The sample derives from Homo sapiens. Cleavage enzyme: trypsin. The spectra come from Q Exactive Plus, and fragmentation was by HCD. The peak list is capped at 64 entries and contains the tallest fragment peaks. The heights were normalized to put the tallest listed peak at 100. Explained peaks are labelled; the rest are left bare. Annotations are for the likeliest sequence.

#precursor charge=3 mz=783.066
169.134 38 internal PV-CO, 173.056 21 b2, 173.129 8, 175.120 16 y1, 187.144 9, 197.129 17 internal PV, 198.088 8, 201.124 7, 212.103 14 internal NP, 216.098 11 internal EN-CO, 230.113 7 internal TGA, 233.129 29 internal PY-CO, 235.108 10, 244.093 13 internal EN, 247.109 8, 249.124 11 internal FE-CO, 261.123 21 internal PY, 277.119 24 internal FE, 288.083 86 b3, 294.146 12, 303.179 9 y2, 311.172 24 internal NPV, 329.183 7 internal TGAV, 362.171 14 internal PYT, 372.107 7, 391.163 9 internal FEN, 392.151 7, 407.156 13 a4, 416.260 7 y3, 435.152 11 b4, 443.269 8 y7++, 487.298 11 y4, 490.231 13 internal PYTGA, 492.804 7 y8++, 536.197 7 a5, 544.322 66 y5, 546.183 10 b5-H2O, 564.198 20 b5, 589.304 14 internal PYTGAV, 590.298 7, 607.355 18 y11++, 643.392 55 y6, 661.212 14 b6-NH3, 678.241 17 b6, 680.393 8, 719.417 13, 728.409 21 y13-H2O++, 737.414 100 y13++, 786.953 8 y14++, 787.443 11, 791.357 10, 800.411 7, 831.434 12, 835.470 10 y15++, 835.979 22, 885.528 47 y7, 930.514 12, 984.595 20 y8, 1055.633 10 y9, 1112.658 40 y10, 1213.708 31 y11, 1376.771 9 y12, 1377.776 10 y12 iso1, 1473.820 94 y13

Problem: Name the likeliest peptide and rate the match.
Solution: DGDFENPVPYTGAVK(+114.04)VGAIQR
ID confidence: confident